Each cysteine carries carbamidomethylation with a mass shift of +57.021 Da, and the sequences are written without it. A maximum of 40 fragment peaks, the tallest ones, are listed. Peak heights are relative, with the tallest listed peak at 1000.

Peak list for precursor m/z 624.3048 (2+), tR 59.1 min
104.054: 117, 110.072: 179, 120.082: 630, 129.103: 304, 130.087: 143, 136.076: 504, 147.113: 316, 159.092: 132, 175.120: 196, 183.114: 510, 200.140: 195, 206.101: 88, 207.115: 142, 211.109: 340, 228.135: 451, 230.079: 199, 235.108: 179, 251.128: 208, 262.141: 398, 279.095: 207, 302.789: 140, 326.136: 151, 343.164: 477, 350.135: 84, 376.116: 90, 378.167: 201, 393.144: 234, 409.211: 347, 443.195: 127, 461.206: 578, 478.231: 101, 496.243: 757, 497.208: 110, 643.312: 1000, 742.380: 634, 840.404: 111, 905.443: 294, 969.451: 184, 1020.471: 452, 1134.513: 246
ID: LNDYVFSFDK
Match confidence: 99%
Elemental formula: C59H82N12O18
Monoisotopic mass: 1246.5870 Da
From protein: Arginine--tRNA ligase, cytoplasmic (Rars1, P40329)
Residues: 513-522
Observed mass: 1246.595 Da
Order not shown by the fragments: none
Fragment assignments: Imm-F 120.082 | y1-H2O 129.103 | y1-NH3 130.087 | Imm-Y 136.076 | y1 147.113 | a2 200.140 | int. FS-CO 207.115 | b2-NH3 211.109 | b2 228.135 | int. ND 230.079 | int. FS 235.108 | y2 262.141 | b3-NH3 326.136 | b3 343.164 | int. SFD 350.135 | int. DYV 378.167 | int. NDY 393.144 | y3 409.211 | y4-H2O 478.231 | y4 496.243 | int. FSFD 497.208 | y5 643.312 | y6 742.380 | y7 905.443 | y8 1020.471 | y9 1134.513

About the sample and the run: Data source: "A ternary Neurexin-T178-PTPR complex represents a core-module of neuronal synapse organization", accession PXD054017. Species listed for the study: Mus musculus and Rattus norvegicus. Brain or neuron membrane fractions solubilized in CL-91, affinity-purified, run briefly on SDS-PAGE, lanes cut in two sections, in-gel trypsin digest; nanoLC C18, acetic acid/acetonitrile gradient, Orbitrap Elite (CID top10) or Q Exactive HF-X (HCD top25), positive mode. Proteolysis was carried out with trypsin. Frag. method: HCD.